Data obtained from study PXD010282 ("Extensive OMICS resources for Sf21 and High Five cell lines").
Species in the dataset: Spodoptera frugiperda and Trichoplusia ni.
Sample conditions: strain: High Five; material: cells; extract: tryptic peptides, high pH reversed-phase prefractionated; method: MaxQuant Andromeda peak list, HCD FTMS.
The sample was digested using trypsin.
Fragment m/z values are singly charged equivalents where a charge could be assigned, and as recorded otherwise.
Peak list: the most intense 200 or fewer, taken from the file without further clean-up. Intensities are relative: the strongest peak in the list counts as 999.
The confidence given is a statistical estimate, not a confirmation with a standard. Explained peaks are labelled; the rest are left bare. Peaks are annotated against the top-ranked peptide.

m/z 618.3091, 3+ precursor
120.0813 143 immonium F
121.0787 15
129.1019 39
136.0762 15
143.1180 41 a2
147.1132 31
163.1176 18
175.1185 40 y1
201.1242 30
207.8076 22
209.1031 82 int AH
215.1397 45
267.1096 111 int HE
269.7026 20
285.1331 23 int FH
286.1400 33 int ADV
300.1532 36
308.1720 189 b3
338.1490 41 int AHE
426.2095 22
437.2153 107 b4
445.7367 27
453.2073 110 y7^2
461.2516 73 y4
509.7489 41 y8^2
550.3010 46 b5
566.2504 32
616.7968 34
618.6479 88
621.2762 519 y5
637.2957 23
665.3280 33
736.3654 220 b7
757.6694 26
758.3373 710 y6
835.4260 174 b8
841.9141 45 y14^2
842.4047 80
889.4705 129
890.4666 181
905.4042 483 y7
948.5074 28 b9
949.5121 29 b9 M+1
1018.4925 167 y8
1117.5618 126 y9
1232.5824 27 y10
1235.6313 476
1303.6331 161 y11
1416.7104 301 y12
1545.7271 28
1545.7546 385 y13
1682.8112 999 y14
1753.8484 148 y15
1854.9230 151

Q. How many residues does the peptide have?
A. 16 residues.

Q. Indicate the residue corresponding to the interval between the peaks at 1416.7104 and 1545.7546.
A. Measured gap 129.0442 versus residue mass 129.0426: a match to glutamate (E).

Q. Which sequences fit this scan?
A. VAHELADVLFHC[+57.0215]SQAR
Probability correct: 99%
Runners-up: -

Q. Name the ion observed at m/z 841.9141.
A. m/z 841.9141 is y14^2: the last 14 residues (HELADVLFHCSQAR), charge 2+.